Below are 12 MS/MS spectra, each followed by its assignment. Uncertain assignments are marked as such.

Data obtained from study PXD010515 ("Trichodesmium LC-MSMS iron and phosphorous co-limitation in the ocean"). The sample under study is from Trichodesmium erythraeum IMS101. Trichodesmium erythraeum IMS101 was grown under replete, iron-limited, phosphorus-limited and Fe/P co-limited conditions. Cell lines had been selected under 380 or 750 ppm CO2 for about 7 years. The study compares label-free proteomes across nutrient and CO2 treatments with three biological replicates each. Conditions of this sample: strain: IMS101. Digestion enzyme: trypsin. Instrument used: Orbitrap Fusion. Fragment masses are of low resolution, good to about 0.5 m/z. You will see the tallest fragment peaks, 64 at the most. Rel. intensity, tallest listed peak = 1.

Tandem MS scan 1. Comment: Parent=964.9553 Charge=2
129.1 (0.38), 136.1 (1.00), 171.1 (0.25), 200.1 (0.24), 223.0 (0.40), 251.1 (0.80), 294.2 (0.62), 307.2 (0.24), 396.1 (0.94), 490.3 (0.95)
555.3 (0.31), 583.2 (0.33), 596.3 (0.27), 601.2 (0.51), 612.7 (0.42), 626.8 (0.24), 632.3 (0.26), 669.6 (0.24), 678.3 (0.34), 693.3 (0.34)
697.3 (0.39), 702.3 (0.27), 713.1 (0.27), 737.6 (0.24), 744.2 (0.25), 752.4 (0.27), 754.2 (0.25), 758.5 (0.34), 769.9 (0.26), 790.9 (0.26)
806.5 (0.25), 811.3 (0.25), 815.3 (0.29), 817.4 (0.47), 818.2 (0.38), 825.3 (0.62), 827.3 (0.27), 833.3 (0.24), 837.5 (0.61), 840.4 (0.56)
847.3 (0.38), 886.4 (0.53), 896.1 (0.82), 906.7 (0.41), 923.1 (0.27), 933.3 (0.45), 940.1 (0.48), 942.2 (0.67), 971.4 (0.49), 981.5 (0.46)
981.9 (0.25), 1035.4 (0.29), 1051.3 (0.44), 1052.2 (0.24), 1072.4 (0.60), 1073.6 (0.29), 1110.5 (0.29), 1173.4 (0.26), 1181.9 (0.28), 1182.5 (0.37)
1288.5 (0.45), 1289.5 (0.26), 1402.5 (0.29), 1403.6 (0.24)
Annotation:
y1-H2O: 129.1
a2: 223.0
b2: 251.1
y2: 294.2
b3-H2O: 396.1
y4: 490.3
y6: 678.3
y13++: 702.3
y14++: 758.5
y7: 815.3
y15++ or b7-NH3: 840.4
y8: 886.4
y10: 1072.4
y10 isotope: 1073.6
y12: 1288.5
y12 isotope: 1289.5
y13: 1402.5
y13 isotope: 1403.6
Peptide matches:
#1 YSYLNN[+0.9840]TGEAHSTPVFK, fair
#2 YSYLN[+0.9840]NTGEAHSTPVFK, speculative
Same sequence; the site is what is uncertain.

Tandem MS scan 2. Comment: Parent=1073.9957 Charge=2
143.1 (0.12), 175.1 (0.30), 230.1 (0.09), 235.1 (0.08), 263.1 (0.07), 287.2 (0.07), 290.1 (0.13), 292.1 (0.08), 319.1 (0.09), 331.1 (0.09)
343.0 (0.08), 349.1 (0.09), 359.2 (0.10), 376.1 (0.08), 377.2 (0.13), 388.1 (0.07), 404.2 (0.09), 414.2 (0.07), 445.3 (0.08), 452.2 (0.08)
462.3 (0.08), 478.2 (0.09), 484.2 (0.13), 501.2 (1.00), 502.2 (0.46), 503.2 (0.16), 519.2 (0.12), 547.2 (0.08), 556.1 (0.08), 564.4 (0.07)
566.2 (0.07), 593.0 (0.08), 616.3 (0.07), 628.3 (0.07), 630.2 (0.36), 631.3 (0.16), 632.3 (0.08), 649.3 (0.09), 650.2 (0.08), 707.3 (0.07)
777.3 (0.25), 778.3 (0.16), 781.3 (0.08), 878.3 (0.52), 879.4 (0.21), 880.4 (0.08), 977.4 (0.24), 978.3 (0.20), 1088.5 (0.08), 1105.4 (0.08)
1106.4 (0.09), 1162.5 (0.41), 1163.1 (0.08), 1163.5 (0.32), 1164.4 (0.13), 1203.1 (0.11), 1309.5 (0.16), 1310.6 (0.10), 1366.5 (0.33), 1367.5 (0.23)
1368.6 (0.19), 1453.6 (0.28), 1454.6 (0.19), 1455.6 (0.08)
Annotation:
a2: 143.1
y1: 175.1
y2 or a3: 290.1
y3: 404.2
a5: 462.3
y4-NH3: 484.2
y4: 501.2
a6: 519.2
b6: 547.2
y5: 630.2
y5 isotope: 631.3
y6: 777.3
y6 isotope: 778.3
b8: 781.3
y7: 878.3
y7 isotope: 879.4
y8: 977.4
y9-NH3: 1088.5
y9: 1105.4
y10: 1162.5
y11: 1309.5
y11 isotope: 1310.6
y12: 1366.5
y12 isotope: 1367.5
y13: 1453.6
y13 isotope: 1454.6
Peptide matches:
#1 GIFN[+0.9840]GGFSGFGQVTFEPNDR, good

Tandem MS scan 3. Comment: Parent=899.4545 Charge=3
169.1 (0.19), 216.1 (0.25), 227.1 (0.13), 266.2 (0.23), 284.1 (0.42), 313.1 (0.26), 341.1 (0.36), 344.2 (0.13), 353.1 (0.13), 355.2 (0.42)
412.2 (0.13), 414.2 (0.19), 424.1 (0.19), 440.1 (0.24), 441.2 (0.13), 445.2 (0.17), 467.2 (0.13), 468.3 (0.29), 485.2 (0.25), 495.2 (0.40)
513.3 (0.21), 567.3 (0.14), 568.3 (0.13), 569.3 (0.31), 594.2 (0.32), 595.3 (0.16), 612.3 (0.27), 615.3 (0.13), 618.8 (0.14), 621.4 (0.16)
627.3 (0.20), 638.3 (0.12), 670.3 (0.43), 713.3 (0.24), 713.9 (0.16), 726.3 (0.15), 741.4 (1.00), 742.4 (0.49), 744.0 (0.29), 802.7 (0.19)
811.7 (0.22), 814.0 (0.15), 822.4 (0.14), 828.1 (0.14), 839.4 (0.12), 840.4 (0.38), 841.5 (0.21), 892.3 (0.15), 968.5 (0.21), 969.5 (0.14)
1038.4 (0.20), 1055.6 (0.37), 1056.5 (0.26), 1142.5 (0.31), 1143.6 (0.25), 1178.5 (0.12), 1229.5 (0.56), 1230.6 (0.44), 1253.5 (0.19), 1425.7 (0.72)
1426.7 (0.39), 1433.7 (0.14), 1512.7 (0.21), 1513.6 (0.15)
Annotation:
y2-H2O: 266.2
y2: 284.1
y3: 355.2
b5: 414.2
y4: 468.3
y9++ or a6: 485.2
b6-H2O: 495.2
b6: 513.3
y5: 569.3
b7-H2O: 594.2
b7: 612.3
y12++: 615.3
b13-H2O++: 627.3
y6: 670.3
y14++: 713.3
b8: 726.3
y7: 741.4
y7 isotope: 742.4
y8-H2O: 822.4
y8: 840.4
y8 isotope: 841.5
y9: 968.5
y9 isotope: 969.5
b11-H2O or y10-NH3: 1038.4
y10: 1055.6
y11: 1142.5
y11 isotope: 1143.6
y12: 1229.5
y12 isotope: 1230.6
b13-H2O or y25-H2O++: 1253.5
y14: 1425.7
y14 isotope: 1426.7
y15: 1512.7
y15 isotope: 1513.6
Peptide matches:
#1 ATSN[-17.0265]GVVNTTQQSPVSSSQVATTIAHK, fair

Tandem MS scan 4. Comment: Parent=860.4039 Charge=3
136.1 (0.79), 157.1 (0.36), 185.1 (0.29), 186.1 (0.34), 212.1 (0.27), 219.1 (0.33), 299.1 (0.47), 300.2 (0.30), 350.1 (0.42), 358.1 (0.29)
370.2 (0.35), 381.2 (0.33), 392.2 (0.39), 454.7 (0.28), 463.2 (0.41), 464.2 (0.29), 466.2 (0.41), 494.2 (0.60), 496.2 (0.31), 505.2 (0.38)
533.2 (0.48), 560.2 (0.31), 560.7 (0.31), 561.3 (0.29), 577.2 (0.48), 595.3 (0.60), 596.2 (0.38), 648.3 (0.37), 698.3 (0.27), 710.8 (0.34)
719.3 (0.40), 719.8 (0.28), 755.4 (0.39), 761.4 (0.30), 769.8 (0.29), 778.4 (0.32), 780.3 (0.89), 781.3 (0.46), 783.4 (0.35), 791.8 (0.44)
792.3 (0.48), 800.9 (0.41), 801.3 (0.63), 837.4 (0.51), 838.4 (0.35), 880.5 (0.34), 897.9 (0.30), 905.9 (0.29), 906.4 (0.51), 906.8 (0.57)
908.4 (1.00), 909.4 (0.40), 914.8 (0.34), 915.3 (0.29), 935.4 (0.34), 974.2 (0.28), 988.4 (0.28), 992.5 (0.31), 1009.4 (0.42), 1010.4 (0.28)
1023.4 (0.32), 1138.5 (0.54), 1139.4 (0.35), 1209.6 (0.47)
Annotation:
immonium Y: 136.1
y2: 219.1
b4: 381.2
b10++: 454.7
b5: 494.2
b6-H2O: 577.2
b6: 595.3
b15++: 719.3
b8: 780.3
b8 isotope: 781.3
b16++: 801.3
b9: 837.4
b9 isotope: 838.4
b18-H2O++: 905.9
b10: 908.4
b10 isotope: 909.4
b18++: 914.8
b11: 1009.4
b11 isotope: 1010.4
b12: 1138.5
b12 isotope: 1139.4
b13: 1209.6
Peptide matches:
#1 AN[+0.9840]HGITGQGATEANNYIDYAINALS, good

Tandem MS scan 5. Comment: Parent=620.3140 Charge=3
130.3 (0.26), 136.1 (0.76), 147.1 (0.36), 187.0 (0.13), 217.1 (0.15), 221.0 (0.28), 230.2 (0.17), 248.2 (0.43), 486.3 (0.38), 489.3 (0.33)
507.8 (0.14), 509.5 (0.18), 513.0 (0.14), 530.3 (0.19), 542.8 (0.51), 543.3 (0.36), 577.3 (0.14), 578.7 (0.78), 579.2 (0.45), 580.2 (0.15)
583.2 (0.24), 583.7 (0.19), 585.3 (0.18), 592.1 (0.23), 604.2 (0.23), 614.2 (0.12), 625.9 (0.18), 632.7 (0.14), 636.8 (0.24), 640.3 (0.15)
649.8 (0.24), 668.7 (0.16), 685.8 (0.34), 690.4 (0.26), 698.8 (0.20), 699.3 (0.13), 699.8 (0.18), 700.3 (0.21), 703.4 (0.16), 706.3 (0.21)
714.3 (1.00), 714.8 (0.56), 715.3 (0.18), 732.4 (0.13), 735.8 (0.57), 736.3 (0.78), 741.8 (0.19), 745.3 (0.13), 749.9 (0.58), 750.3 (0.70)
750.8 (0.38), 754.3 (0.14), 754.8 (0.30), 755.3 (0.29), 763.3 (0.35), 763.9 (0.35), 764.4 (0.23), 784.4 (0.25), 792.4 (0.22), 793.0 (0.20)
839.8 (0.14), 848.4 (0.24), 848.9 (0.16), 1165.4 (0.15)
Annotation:
immonium Y: 136.1
y1: 147.1
b2: 221.0
y2-H2O: 230.2
y2: 248.2
y5: 489.3
y11++: 577.3
b10++: 578.7
y6: 604.2
b12++: 685.8
y7: 703.4
b6: 706.3
b13++: 714.3
b14++: 750.3
y14++: 763.9
y16++: 848.9
Peptide matches:
#1 YGLPFQLLADVDGAITK and a calcium ion in place of two protons (+37.947 Da), position not fixed by the fragments, good

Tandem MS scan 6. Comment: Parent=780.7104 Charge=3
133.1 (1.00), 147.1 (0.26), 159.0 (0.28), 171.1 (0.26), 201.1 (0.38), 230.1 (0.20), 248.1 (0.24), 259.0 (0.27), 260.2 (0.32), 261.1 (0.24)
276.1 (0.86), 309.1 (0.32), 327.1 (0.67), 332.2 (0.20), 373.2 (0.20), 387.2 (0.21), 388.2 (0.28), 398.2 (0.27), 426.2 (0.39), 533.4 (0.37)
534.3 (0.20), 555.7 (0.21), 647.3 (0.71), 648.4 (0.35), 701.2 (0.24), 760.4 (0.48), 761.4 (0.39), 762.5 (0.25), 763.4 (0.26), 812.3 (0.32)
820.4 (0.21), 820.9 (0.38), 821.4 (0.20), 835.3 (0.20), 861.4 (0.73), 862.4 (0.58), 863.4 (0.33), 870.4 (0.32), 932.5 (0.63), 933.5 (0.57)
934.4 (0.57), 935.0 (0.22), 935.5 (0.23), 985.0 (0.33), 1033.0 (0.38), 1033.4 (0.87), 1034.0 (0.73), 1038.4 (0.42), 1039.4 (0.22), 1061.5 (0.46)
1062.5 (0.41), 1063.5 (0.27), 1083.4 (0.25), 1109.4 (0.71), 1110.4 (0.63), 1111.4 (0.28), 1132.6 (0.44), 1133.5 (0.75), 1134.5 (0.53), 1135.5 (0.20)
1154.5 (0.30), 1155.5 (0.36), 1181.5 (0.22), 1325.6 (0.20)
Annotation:
y1: 147.1
a2: 248.1
b2-NH3: 259.0
y2: 260.2
b2: 276.1
y3: 373.2
y4: 533.4
b10++: 555.7
y5: 647.3
y5 isotope: 648.4
b6: 701.2
y6: 760.4
y15++: 820.9
y7: 861.4
y16++: 870.4
y8: 932.5
y17++: 934.4
y19++: 1033.4
b9: 1038.4
b9 isotope: 1039.4
y9: 1061.5
b10: 1109.4
y10: 1132.6
Peptide matches:
#1 DC[+57.0215]PTQVSVEAVAEATINC[+57.0215]LLK, carrying a sodium ion in place of a proton (+21.982 Da) at an undetermined site, good

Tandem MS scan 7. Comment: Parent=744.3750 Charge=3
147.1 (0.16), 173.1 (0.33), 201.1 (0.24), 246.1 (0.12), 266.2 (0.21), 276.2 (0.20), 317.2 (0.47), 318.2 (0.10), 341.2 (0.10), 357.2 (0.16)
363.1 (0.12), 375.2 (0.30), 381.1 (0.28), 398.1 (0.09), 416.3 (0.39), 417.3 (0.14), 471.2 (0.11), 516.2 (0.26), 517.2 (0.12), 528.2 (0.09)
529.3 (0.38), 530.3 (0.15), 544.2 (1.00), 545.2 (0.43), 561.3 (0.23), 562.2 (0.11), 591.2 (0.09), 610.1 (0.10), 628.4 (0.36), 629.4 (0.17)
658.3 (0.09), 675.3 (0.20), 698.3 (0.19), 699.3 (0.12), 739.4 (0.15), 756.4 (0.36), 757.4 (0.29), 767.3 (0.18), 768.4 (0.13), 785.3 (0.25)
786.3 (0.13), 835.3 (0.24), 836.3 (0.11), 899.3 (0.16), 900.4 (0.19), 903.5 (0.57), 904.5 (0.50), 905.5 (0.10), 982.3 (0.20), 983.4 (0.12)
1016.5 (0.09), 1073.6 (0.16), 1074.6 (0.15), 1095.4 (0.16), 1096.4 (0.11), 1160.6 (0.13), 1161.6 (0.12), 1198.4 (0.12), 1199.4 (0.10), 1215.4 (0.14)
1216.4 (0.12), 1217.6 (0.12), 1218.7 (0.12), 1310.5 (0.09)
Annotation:
y1: 147.1
b2: 266.2
y3: 317.2
b3-H2O: 363.1
b3: 381.1
y4: 416.3
y4 isotope: 417.3
a4: 516.2
y5: 529.3
y5 isotope: 530.3
b4: 544.2
b4 isotope: 545.2
y6: 628.4
y6 isotope: 629.4
b6: 698.3
y7-NH3: 739.4
y7: 756.4
b7-H2O or y15++: 767.3
b7: 785.3
b7 isotope: 786.3
b8: 899.3
y8: 903.5
y9: 1016.5
y10: 1073.6
y11: 1160.6
y11 isotope: 1161.6
b12: 1215.4
b12 isotope: 1216.4
y12: 1217.6
b13-H2O: 1310.5
Peptide matches:
#1 HQDYPGSNN[+0.9840]GSGLFQVLVGLK, fair
#2 HQDYPGSN[+0.9840]NGSGLFQVLVGLK, speculative
Same sequence; the site is what is uncertain.

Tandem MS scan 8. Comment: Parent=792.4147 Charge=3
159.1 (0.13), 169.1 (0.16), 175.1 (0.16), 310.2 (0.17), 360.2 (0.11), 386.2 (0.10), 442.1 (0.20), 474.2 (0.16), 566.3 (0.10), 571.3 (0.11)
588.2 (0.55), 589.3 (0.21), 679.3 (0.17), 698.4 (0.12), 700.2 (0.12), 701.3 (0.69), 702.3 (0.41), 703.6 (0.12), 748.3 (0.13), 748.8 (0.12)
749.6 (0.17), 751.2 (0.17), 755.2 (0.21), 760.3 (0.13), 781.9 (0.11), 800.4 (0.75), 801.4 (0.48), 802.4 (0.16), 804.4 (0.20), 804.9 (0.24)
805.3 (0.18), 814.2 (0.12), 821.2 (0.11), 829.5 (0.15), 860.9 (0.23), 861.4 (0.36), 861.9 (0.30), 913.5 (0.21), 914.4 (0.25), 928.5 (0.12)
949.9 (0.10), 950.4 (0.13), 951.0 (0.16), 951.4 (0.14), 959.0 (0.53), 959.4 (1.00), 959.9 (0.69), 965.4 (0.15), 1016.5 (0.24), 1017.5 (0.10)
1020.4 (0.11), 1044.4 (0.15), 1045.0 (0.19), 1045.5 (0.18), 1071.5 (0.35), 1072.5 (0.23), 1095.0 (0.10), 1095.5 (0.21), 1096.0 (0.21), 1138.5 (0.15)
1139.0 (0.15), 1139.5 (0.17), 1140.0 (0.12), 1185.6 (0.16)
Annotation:
a2: 159.1
b2-H2O: 169.1
y1: 175.1
y3-NH3: 386.2
b5-NH3: 442.1
y4: 474.2
y5: 588.2
y5 isotope: 589.3
y6: 701.3
y6 isotope: 702.3
y14++: 748.3
y7: 800.4
y7 isotope: 801.4
y15++: 804.9
y16++: 861.4
y8: 913.5
b19++: 951.4
y18++: 959.4
y19++: 1016.5
y20++: 1045.0
y10: 1071.5
y10 isotope: 1072.5
y21++: 1095.5
y22++: 1138.5
Peptide matches:
#1 VSTGNPVIINGTEGTIVLNANNR plus a sodium ion in place of a proton (+21.982 Da), site not determined, good

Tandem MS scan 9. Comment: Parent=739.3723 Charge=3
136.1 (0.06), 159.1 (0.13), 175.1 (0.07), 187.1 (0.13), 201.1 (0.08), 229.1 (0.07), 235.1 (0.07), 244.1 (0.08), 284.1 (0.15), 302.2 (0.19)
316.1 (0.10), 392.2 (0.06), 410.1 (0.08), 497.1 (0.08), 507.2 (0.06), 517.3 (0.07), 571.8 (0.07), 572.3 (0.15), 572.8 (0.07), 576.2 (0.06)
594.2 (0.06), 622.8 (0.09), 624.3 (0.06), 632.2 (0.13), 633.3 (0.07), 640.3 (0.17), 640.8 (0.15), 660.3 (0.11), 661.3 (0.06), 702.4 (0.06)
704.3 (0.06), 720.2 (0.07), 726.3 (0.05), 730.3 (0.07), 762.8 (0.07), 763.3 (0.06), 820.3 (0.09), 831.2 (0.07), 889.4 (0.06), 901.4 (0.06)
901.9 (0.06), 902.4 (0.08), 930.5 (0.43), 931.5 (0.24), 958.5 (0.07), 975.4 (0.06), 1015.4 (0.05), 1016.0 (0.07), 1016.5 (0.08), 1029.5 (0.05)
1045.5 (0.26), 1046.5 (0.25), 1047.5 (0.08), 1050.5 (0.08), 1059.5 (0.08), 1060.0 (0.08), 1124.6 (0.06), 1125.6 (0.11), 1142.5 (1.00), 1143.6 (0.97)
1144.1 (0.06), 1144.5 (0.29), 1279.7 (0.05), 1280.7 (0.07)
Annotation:
immonium Y: 136.1
a2: 159.1
y1: 175.1
b2: 187.1
b3-H2O: 284.1
b3: 302.2
y10++: 572.3
y11++: 640.3
y6: 730.3
y14++: 820.3
y15++: 901.4
y8: 930.5
y8 isotope: 931.5
y9: 1045.5
y10-H2O: 1124.6
y10-NH3: 1125.6
y10: 1142.5
y11: 1279.7
Peptide matches:
#1 VSDLYDMIHPN[+0.9840]SLNNLTIR, fair
#2 VSDLYDMIHPNSLN[+0.9840]NLTIR, speculative
#3 VSDLYDMIHPNSLNN[+0.9840]LTIR, speculative
Same sequence; the site is what is uncertain.

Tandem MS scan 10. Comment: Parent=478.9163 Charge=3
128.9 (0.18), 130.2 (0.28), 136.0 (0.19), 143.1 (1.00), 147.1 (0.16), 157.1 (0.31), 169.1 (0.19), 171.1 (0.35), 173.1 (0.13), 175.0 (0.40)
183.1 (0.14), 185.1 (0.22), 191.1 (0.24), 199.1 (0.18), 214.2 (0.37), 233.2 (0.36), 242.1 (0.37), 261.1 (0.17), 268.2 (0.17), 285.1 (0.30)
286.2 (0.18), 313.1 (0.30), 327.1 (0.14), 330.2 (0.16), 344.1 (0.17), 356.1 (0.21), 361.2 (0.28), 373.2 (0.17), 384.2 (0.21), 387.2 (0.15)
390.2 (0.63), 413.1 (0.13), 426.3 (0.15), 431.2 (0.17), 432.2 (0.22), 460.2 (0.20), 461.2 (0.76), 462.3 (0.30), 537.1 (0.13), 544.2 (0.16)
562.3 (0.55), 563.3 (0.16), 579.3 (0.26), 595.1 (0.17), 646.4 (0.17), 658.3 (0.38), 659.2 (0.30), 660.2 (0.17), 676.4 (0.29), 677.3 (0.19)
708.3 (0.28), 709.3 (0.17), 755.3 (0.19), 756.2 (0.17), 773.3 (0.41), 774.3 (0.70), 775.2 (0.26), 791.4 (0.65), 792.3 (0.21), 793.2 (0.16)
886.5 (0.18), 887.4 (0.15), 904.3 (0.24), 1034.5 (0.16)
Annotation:
b2: 143.1
y1-H2O: 157.1
y1: 175.0
b3: 214.2
y2-H2O: 285.1
b4: 313.1
y3-NH3: 373.2
b5: 384.2
y3: 390.2
y4: 461.2
y4 isotope: 462.3
y5-H2O: 544.2
y5: 562.3
y5 isotope: 563.3
y6: 677.3
y7: 791.4
y7 isotope: 792.3
y8-H2O: 886.5
y8: 904.3
y9-NH3: 1034.5
Peptide matches:
#1 AAAVAFINN[+0.9840]TASQR, tentative
#2 AAAVAFIN[+0.9840]NTASQR, tentative
Same sequence; the site is what is uncertain.

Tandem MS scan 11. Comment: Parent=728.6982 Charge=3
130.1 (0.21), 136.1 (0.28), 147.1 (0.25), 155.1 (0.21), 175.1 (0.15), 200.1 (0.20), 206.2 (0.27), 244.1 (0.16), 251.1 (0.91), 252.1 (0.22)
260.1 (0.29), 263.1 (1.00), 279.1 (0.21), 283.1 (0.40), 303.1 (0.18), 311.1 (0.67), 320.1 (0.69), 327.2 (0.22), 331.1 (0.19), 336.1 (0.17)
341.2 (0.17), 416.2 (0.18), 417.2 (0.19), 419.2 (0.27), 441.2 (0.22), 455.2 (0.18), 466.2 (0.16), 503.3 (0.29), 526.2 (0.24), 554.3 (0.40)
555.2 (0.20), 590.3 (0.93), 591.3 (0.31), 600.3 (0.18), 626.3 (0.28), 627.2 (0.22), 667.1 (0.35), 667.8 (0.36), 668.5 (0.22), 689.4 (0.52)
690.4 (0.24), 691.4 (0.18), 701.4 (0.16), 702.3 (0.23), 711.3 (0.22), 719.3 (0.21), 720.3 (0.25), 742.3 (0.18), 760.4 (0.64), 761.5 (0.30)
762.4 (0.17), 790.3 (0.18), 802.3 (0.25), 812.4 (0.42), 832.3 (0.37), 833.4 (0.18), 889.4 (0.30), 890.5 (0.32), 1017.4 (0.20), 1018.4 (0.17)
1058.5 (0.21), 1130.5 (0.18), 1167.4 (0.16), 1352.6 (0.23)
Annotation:
immonium Y: 136.1
y1: 147.1
a2: 251.1
y2: 260.1
b2: 279.1
b3: 336.1
y3-H2O: 341.2
y4: 416.2
b7++: 417.2
a4: 455.2
y5: 503.3
a5: 554.3
y6: 590.3
y6 isotope: 591.3
y13-H2O++: 667.8
y7: 689.4
y7 isotope: 690.4
b6: 719.3
y8: 760.4
y8 isotope: 761.5
y15++: 802.3
b7: 832.3
b7 isotope: 833.4
y9: 889.4
y10: 1017.4
b10: 1167.4
y13: 1352.6
Peptide matches:
#1 MFGFVHLYN[+0.9840]GQEAVSSGVIK, fair
#2 MFGFVHLYNGQ[+0.9840]EAVSSGVIK, speculative
Same sequence; the site is what is uncertain.

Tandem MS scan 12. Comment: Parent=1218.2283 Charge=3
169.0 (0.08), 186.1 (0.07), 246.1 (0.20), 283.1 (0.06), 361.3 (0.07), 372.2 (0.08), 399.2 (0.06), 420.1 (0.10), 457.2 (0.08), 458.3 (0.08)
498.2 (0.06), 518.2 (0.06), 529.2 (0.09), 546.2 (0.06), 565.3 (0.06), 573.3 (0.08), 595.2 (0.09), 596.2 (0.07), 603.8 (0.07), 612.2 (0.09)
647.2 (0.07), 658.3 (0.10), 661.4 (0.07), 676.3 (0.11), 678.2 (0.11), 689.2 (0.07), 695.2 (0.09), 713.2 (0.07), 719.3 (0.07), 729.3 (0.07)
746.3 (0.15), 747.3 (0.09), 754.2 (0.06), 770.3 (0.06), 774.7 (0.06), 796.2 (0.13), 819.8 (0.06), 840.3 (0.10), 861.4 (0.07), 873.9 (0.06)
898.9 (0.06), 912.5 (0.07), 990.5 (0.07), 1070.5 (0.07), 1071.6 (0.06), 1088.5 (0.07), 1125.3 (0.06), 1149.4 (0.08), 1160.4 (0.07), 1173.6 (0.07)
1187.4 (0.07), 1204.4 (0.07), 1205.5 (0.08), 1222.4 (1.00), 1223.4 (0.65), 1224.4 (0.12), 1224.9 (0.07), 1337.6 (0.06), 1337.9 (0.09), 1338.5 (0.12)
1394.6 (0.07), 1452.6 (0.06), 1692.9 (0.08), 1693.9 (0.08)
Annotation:
y2: 246.1
b3-H2O: 283.1
a4: 420.1
b5-NH3: 546.2
y5-NH3: 573.3
y11++: 612.2
b6-H2O: 658.3
b6: 676.3
a7: 719.3
b7-H2O: 729.3
y7: 840.3
b8: 861.4
y10: 1125.3
b12-H2O: 1187.4
y11: 1222.4
y11 isotope: 1223.4
y12: 1337.6
Peptide matches:
#1 DQGFN[+0.9840]LANSEAGSTIANADLVLIDPGNNYSNDDAR, fair
#2 DQ[+0.9840]GFNLANSEAGSTIANADLVLIDPGNNYSNDDAR, speculative
Same sequence; the site is what is uncertain.